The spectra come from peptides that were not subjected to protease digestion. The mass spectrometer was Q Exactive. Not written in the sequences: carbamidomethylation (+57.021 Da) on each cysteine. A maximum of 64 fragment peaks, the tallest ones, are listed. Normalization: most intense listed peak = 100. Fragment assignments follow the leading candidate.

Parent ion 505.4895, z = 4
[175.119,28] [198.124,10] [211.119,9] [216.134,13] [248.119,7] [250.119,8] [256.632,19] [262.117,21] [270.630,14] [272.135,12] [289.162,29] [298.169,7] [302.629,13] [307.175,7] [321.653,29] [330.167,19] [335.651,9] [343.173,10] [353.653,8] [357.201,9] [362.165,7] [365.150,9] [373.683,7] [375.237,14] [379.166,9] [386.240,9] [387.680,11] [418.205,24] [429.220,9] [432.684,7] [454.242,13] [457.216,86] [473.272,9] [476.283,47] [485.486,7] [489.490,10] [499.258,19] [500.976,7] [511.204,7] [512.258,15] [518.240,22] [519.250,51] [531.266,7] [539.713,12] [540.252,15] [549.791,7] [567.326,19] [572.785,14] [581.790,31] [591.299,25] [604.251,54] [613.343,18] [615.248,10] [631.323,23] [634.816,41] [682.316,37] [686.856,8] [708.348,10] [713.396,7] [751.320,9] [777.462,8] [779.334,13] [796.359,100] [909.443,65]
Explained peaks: y1 (175.119); y2 (289.162); y3 (418.205); y4 (519.250); y5 (682.316); y6 (796.359); y7 (909.443); y10^2 (591.299); y11^2 (634.816); y12^2 (708.348); b3 (343.173); b4 (457.216); b5 (604.251); b5^2 (302.629); b6 (751.320); y2-NH3 (272.135); y6-NH3 (779.334); b2-NH3 (211.119); b5-CH4SO (540.252); a4 (429.220); prec-CH4SO^4 (489.490); SK-H2O internal (198.124); SK internal (216.134); GSKI internal (386.240)
Top hit: ARDNM[Oxidation]FSGSKINYTENR (confidence 99%)
Formula: C83H131N27O30S | Precursor error: +0.6 ppm | Explained intensity: 56% | Bonds covered: 12 of 16 | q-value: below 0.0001 | Protein match: Glucose-6-phosphate isomerase (Gpi, P06745) | Protein positions: 80-96 | Taxon: Mus musculus | Measured neutral mass: 2017.929 Da | Order taken from the database: A1-D3, G8-K10